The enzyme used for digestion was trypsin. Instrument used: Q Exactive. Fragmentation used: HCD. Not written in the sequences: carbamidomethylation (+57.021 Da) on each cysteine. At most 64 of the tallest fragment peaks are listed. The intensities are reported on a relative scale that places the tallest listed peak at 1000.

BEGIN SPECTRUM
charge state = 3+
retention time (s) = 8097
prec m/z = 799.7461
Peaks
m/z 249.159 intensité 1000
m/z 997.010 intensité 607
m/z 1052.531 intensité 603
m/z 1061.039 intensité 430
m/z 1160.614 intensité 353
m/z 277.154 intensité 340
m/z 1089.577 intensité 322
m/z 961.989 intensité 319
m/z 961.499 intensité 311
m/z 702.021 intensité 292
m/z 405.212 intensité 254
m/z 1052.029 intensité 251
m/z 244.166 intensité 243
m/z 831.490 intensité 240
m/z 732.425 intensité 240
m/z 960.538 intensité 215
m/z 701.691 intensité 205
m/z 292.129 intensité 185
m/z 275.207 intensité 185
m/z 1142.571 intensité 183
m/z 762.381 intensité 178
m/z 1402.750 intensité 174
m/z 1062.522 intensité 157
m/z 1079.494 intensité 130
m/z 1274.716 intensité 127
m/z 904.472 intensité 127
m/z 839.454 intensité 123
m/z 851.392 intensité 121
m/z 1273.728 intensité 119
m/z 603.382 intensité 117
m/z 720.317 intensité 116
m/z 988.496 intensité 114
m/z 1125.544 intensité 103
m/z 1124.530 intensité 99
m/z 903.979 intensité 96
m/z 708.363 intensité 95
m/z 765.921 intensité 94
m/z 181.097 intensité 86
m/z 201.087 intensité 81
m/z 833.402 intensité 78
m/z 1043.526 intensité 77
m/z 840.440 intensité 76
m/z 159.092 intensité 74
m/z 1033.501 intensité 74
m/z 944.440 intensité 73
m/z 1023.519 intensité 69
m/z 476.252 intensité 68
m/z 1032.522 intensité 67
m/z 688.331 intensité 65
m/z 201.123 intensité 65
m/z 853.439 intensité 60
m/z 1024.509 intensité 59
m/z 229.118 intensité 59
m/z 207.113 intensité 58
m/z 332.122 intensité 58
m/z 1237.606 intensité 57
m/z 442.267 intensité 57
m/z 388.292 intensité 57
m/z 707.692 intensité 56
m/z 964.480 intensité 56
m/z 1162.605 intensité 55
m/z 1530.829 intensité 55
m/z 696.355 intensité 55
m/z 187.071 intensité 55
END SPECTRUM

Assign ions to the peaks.
275.207  y2
388.292  y3
603.382  y5
732.425  y6
831.490  y7
960.538  y8
1089.577  y9
1160.614  y10
1402.750  y12
1530.829  y13
765.921  y13(2+)
839.454  y14(2+)
903.979  y15(2+)
961.499  y16(2+)
997.010  y17(2+)
1061.039  y18(2+)
707.692  y18(3+)
1142.571  y19(2+)
277.154  b2
405.212  b3
476.252  b4
720.317  b6
1124.530  b9
1237.606  b10
833.402  b14(2+)
988.496  y17-NH3(2+)
1052.029  y18-H2O(2+)
1052.531  y18-NH3(2+)
249.159  a2
187.071  internal AD
201.087  internal AE
201.123  internal EV-CO
229.118  internal EV
292.129  internal YQ
442.267  internal KELA

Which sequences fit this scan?
LYQADEFKELAEEVENTIKK (confidence 0.99)